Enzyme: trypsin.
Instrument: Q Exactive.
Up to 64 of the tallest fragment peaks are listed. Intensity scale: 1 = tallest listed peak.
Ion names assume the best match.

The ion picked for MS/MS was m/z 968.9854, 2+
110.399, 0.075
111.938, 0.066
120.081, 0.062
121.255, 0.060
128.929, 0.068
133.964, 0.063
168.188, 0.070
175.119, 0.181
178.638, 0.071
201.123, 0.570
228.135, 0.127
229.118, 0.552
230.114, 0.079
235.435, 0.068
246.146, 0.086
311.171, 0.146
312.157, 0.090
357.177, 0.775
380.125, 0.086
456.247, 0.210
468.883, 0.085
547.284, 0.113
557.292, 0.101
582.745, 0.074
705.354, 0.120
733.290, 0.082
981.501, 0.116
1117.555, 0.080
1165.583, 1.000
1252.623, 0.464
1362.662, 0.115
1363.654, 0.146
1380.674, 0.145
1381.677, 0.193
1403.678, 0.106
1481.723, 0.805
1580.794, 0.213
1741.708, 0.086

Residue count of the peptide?
Its length is 18 residues.

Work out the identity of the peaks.
175.119: y1+
547.284: y5+
705.354: y7+
981.501: y9+
1165.583: y11+
1252.623: y12+
1380.674: y13+
1481.723: y14+
1580.794: y15+
229.118: b2+
357.177: b3+
456.247: b4+
557.292: b5+
1362.662: y13-H2O+
1363.654: y13-NH3+
201.123: a2+
228.135: QV internal
230.114: TQ internal
1381.677: y13+ isotope

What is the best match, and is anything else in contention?
DIQVTQSPSYLSASLGDR
Confidence: 99%
Other contenders: n/a

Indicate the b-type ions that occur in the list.
b2, b3, b4 and b5.

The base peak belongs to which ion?
m/z 1165.583: y11+, the last 11 residues (PSYLSASLGDR), charge 1+.

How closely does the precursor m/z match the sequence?
Theoretical m/z = 968.9842, thus error = +1.3 ppm.